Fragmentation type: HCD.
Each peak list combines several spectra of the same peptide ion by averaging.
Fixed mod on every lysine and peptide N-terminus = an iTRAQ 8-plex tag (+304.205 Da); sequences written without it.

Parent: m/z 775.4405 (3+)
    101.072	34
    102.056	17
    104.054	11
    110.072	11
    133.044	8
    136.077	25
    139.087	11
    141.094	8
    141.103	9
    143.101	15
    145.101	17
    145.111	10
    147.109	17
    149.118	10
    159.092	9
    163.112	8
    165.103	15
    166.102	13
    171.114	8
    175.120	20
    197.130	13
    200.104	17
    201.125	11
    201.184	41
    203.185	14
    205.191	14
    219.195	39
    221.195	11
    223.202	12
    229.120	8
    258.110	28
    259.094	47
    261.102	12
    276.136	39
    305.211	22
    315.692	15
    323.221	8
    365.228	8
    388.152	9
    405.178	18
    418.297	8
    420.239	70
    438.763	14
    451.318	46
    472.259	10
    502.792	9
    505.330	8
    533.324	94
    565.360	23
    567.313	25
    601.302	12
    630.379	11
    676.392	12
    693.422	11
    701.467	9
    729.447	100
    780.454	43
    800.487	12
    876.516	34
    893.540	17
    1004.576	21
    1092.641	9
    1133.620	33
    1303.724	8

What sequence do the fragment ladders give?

With a charge of 3+, the precursor at m/z 775.4405 amounts to 2323.300 Da as a neutral molecule.

y ladder as read from the C-terminus, with water plus a proton (19.018) as the base:
y1 451.318: +432.300 = K(+304.21)
y2 565.360: +114.042 = N
y3 693.422: +128.062 = Q
y4 780.454: +87.032 = S
y5 893.540: +113.086 = L/I
y7 1092.641: +199.101 = a gap, perhaps A + Q
The last y ion falls 1231.67 short of MH+, which corresponds to unidentified residues

b ladder from the N-terminus, baseline proton = 1.007:
b1 420.239: +419.232 = D with the terminal +304.21
b2 533.324: +113.085 = L/I
b3 630.379: +97.055 = P
b4 729.447: +99.068 = V
b5 876.516: +147.069 = F
b6 1004.576: +128.060 = Q
b7 1133.620: +129.044 = E
b9 1303.724: +170.104 = a gap, perhaps A + V, or G + L/I

Joining the ladders at b 1133.620 and y 1092.641: 99.05 = V
Joining the ladders at b 1303.724 and y 1092.641: 71.05 = A
Joining the ladders at b 1303.724 and y 893.540: 128.05 = Q

Record: peptide DIPVFQEVAQLSQNK, matched; mass 2323.300 Da, calculated. The ladders do not distinguish L from I.

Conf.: very high
Marked peaks: 101.07 [Imm-Q]; 102.06 [Imm-E]; 171.11 [VA internal]; 197.13 [PV internal]; 200.10 [AQ internal]; 201.13 [LS internal]; 229.12 [EV internal]; 258.11 [QE internal]; 276.14 [FQ internal]; 305.21 [intact tag]; 405.18 [FQE internal]; 420.24 [b1]; 438.76 [y5-NH3^2]; 451.32 [y1]; 472.26 [PVFQ internal]; 502.79 [y6-NH3^2]; 505.33 [a2]; 533.32 [b2]; 565.36 [y2]; 601.30 [PVFQE internal]; 630.38 [b3]; 676.39 [y3-NH3]; 693.42 [y3]; 729.45 [b4]; 780.45 [y4]; 876.52 [b5]; 893.54 [y5]; 1004.58 [b6]; 1092.64 [y7]; 1133.62 [b7]; 1303.72 [b9]